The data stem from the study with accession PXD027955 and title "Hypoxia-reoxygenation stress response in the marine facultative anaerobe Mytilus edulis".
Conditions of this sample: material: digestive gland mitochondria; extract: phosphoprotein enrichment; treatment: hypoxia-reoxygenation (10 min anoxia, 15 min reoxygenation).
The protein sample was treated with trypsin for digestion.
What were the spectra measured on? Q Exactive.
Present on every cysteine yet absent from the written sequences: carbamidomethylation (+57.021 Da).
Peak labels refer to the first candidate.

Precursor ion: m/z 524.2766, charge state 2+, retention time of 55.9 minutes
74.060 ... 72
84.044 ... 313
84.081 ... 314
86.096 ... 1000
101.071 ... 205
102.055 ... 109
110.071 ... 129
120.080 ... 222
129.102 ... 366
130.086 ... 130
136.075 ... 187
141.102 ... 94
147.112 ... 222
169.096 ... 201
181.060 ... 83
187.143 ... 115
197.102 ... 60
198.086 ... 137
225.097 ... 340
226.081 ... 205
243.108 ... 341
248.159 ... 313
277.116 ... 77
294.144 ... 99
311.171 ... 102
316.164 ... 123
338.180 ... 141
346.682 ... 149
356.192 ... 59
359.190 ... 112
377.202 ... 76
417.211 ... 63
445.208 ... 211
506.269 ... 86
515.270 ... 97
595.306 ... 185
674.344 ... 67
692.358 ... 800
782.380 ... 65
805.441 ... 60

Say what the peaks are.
{"y1": 147.112, "y2": 248.159, "y3": 377.202, "y5": 595.306, "y6": 692.358, "y6(2+)": 346.682, "y7": 805.441, "b2": 243.108, "b3": 356.192, "y1-H2O": 129.102, "y1-NH3": 130.086, "y3-H2O": 359.190, "y6-H2O": 674.344, "b2-H2O": 225.097, "b2-NH3": 226.081, "b3-H2O": 338.180, "b5-H2O": 506.269, "b7-H2O": 782.380, "a1": 101.071, "p-H2O(2+)": 515.270, "internal PA-CO": 141.102, "internal PA": 169.096, "internal FE": 277.116, "internal PAF": 316.164, "internal PAFE": 445.208, "immonium T": 74.060, "immonium E-H2O": 84.044, "immonium K-NH3": 84.081, "immonium L/I": 86.096, "immonium E": 102.055, "immonium F": 120.080}

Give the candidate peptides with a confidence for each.
QNIPAFETK
Match confidence: 99%

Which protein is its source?
MYO16 (MEDL_20256, A0A8S3RGF5), residues 1956 to 1964; number of other genes with the same peptide: 1.

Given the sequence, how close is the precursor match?
The theoretical value, m/z 524.2771, yields a relative error of -1.0 ppm.